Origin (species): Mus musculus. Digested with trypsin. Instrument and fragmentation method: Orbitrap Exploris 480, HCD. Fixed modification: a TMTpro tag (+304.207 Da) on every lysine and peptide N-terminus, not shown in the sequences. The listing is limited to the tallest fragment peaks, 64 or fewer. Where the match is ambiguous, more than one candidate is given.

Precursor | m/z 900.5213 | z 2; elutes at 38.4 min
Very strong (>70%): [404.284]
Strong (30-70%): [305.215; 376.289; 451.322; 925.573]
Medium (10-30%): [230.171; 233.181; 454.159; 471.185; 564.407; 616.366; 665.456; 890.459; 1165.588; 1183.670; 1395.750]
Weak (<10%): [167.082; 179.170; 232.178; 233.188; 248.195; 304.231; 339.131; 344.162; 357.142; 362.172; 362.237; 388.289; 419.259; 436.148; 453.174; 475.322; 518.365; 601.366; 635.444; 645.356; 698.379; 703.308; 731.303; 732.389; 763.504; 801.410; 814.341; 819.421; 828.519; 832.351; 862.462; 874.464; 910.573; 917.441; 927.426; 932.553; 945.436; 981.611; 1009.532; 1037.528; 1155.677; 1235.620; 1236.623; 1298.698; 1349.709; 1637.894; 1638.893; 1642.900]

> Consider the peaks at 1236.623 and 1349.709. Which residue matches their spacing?
The gap comes to 113.086. The residue that fits is leucine or isoleucine (L/I), residue mass 113.084.

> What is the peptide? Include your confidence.
GGPESSAFQALK
Conf.: 0.90
Next best: none found

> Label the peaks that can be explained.
y1 at 451.322; tag ion at 305.215; y2 at 564.407; b7 at 890.459; b9 at 1165.588; y3 at 635.444; b10 at 1236.623; b4 at 645.356; b1 at 362.237; b8 at 1037.528; b6 at 819.421; b2 at 419.259; y5 at 910.573; b5 at 732.389; b11 at 1349.709; y4 at 763.504; y8 at 1155.677; a7 at 862.462; y6 at 981.611; b6-18 at 801.410; a8 at 1009.532

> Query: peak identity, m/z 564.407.
The ion observed at m/z 564.407 is y2. It represents the last 2 residues (LK), charge 1+.

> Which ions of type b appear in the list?
b1, b2, b4, b5, b6, b7, b8, b9, b10 and b11.